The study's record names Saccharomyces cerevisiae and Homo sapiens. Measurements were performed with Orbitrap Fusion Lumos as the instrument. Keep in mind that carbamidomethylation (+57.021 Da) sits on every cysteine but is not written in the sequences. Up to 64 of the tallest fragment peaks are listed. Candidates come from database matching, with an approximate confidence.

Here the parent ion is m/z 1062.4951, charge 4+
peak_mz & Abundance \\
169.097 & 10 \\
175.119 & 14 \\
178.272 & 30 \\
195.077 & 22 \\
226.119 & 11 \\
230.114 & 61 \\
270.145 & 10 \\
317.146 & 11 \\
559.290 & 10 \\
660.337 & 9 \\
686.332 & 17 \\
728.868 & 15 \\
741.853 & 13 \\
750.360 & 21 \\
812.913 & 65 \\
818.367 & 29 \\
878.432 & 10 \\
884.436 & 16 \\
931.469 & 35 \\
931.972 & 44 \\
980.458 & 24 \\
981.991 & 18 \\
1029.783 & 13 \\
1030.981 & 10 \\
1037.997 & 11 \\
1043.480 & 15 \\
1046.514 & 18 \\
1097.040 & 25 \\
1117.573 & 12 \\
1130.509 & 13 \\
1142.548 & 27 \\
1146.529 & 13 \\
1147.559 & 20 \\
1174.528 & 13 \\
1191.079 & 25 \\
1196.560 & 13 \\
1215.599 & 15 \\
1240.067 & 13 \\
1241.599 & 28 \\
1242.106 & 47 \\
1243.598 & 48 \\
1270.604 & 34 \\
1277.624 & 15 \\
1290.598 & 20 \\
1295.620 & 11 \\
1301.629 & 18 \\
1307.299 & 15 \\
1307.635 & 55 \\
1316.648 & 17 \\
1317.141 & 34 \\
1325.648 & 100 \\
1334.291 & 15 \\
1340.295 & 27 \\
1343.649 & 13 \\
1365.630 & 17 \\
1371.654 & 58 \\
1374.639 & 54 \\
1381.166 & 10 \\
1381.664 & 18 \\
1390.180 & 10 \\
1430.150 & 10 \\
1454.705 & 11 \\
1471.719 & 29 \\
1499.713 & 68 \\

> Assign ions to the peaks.
169.097 = int PA; 175.119 = y1+; 226.119 = int PQ; 230.114 = b2+; 270.145 = int PAT; 317.146 = b3+; 559.290 = y10++; 660.337 = y12++; 686.332 = b12++; 728.868 = y13++; 741.853 = b13-NH3++; 750.360 = b13++; 812.913 = y15++; 818.367 = b7+; 931.469 = y18-H3PO4++; 931.972 = y18-H3PO4++ M+1; 980.458 = y18++; 981.991 = y19-H3PO4++; 1030.981 = y19++; 1037.997 = prec-H3PO4++++; 1043.480 = b9+; 1046.514 = y20-H3PO4++; 1097.040 = y21-H3PO4++; 1117.573 = y10+; 1130.509 = b10+; 1147.559 = y22-H3PO4++; 1191.079 = y23-H3PO4++; 1196.560 = y22++; 1215.599 = a11+; 1240.067 = y23++; 1241.599 = y24-H3PO4++; 1242.106 = y24-H3PO4++ M+1; 1243.598 = b11+; 1290.598 = y24++; 1325.648 = y26-H3PO4++; 1343.649 = a12+; 1365.630 = y26-H2O++; 1371.654 = b12+; 1374.639 = y26++; 1430.150 = y27-NH3++; 1471.719 = a13+; 1499.713 = b13+

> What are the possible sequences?
TQSEESRPQSLQQPATSTTETPAS[Phospho]PAHTTPQTQSTSGRR
Certainty: confident
Other candidates: n/a

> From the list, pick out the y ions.
y1, y10, y12, y13, y15, y18, y19, y22, y23, y24 and y26.

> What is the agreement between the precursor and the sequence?
With a calculated m/z of 1062.4954, the error comes to -0.3 ppm.

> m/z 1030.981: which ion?
m/z 1030.981 represents y19++, namely the last 19 residues (TPASPAHTTPQTQSTSGRR), charge 2+.

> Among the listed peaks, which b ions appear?
b2, b3, b7, b9, b10, b11, b12 and b13.